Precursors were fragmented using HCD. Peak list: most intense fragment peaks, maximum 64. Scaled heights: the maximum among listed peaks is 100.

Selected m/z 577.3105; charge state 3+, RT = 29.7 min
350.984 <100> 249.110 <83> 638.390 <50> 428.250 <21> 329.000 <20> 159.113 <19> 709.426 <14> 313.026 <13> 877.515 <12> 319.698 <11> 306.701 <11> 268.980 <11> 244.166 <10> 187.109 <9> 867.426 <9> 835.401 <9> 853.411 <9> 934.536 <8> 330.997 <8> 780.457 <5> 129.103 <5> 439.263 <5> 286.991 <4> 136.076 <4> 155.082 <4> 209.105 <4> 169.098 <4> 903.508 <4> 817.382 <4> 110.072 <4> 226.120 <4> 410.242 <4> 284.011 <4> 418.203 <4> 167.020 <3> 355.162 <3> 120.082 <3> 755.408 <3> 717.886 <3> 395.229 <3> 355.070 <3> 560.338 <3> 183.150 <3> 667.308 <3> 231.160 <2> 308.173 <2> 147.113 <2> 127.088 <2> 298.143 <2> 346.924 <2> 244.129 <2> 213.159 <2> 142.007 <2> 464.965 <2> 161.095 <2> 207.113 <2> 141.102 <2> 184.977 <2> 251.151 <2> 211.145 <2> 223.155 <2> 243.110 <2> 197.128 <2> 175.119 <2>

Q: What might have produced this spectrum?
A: SVGPAEGPTGPAAPLPSPK, almost certain, 99%

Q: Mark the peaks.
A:
- 147.113: y1
- 244.166: y2
- 428.250: y4
- 638.390: y6
- 319.698: y6(2+)
- 709.426: y7
- 780.457: y8
- 877.515: y9
- 439.263: y9(2+)
- 934.536: y10
- 187.109: b2
- 244.129: b3
- 853.411: b10
- 129.103: y1-H2O
- 410.242: y4-H2O
- 169.098: b2-H2O
- 226.120: b3-H2O
- 835.401: b10-H2O
- 159.113: a2
- 355.162: GPAE internal
- 395.229: PLPS internal

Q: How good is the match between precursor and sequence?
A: The theoretical value, m/z 577.3088, yields a relative error of +2.9 ppm.

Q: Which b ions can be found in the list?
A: b2, b3 and b10.